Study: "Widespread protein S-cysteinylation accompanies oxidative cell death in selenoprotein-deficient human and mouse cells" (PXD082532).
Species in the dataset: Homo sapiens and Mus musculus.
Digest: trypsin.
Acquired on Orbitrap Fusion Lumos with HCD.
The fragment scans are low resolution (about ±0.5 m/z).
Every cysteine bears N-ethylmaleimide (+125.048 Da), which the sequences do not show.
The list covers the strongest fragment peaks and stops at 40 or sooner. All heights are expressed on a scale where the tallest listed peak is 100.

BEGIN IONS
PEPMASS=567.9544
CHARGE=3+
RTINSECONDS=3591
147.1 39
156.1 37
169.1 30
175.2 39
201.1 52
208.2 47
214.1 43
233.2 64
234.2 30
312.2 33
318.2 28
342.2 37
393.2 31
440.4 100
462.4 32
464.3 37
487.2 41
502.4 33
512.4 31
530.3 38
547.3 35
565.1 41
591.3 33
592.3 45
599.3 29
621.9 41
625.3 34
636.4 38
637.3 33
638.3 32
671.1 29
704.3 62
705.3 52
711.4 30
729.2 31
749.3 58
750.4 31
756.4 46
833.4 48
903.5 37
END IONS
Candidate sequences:
1. VNQIGSVTESLQACK - more likely than not
2. VNQIGSVTESIQACK - less likely
Measured neutral mass: 1700.841 Da
Fragment annotation (top candidate):
mz,ion
147.1,y1
214.1,b2
342.2,b3
512.4,b5
565.1,b11++
599.3,b6
903.5,y7